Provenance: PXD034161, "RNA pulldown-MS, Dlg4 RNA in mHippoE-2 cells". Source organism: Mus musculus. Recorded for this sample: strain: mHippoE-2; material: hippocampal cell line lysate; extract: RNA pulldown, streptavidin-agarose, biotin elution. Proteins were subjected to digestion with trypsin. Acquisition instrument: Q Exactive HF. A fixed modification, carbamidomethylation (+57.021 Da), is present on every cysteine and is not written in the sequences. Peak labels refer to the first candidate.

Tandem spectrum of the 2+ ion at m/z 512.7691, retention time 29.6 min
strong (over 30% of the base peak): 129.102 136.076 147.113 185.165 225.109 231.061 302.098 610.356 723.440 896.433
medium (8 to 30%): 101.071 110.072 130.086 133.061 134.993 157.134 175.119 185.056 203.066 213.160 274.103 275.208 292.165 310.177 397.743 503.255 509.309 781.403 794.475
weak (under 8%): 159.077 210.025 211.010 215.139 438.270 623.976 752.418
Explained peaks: 129.102 [y1-H2O]; 610.356 [y5]; 231.061 [b2]; 302.098 [b3]; 147.113 [y1]; 136.076 [Imm-Y]; 723.440 [y6]; 203.066 [a2]; 794.475 [y7]; 130.086 [y1-NH3]; 292.165 [int YK]; 509.309 [y4]; 275.208 [y2]; 397.743 [y7++]; 274.103 [a3]; 438.270 [y3]; 215.139 [int IT]
Sequence: DDAITAYKK
Estimated probability: 99%
Molecular formula: C45H73N11O16
Theoretical neutral mass: 1023.5237 Da
Mass error: -0.0 ppm
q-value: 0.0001
Observed mass: 1023.524 Da
Stretches of unproven order: none